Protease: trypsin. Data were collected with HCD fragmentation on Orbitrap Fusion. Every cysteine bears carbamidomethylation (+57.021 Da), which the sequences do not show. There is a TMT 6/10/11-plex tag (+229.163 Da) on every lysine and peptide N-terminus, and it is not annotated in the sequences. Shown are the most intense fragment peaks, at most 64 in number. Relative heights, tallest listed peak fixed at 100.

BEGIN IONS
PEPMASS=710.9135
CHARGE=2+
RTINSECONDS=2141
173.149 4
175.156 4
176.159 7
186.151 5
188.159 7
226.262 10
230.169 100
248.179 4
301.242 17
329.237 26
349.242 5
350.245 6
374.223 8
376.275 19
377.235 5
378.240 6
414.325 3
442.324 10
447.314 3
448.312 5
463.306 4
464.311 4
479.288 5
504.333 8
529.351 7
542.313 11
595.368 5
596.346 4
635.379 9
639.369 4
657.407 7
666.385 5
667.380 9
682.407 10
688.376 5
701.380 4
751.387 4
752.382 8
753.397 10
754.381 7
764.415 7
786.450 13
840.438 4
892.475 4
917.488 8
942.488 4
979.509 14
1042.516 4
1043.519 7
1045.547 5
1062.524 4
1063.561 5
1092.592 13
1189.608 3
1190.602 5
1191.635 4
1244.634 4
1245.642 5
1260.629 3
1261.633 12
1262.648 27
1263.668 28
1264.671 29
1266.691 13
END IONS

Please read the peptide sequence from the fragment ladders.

For precursor m/z 710.9135 and charge 2+: neutral mass 1419.812 Da.

With water plus a proton (19.018) as the starting point, the y ladder from the C-terminus reads:
y1 376.275: +357.257 = K(+229.16)
y2 504.333: +128.058 = Q
y3 635.379: +131.046 = M
y4 764.415: +129.036 = E
y5 892.475: +128.060 = Q
y6 979.509: +87.034 = S
y7 1092.592: +113.083 = L/I
The gap from the last y ion to the whole peptide (MH+) is 328.23, which corresponds to V with the terminal +229.16

b ions, from the N-terminus, starting at a proton (1.007):
b1 329.237: +328.230 = V with the terminal +229.16
b2 442.324: +113.087 = L/I
b3 529.351: +87.027 = S
b4 657.407: +128.056 = Q
b5 786.450: +129.043 = E
b6 917.488: +131.038 = M
b7 1045.547: +128.059 = Q
Last b ion to whole peptide (MH+, less water): 357.26 = K(+229.16)

The spectrum is assigned to VLSQEMQK, calculated mass 1419.816 Da. Caveat: nothing in these steps tells L from I.

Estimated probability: 99%
Ion assignments:
230.169: tag ion
301.242: a1
329.237: b1
376.275: y1
414.325: a2
442.324: b2
504.333: y2
529.351: b3
635.379: y3
657.407: b4
764.415: y4
786.450: b5
892.475: y5
917.488: b6
979.509: y6
1045.547: b7
1092.592: y7